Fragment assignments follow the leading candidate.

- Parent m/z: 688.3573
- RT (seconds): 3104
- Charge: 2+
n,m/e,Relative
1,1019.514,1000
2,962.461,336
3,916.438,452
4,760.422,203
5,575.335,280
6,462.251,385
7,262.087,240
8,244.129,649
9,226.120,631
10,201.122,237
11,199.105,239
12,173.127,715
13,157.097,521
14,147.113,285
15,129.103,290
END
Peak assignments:
147.113 → y1
462.251 → y4
575.335 → y5
760.422 → y7
962.461 → y9
1019.514 → y10
157.097 → b2
244.129 → b3
226.120 → b3-H2O
129.103 → a2
173.127 → int. SL-CO
201.122 → int. SL
Peptide matches: {"VGSLGSDGQLSEVK": 0.99}
Modified residues: none; Precursor mass error: +0.7 ppm; Matched intensity: 86%; Backbone bonds with an ion: 8 of 13; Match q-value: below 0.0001; Protein's organism: Streptococcus pneumoniae; Precursor neutral mass: 1374.700 Da; Order taken from the database: V1-G2, S6-D7, G8-Q9, S11-V13

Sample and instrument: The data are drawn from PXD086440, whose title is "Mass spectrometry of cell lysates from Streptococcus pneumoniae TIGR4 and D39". Organisms in this study: Streptococcus pneumoniae TIGR4 and Streptococcus pneumoniae D39. Conditions of this sample: strain: D39; genotype: wild type; material: cell lysate; extract: size-exclusion fractions 4-5, >10 kDa, SDS-PAGE band. The peptides result from digestion with trypsin. Source instrument: Q Exactive HF.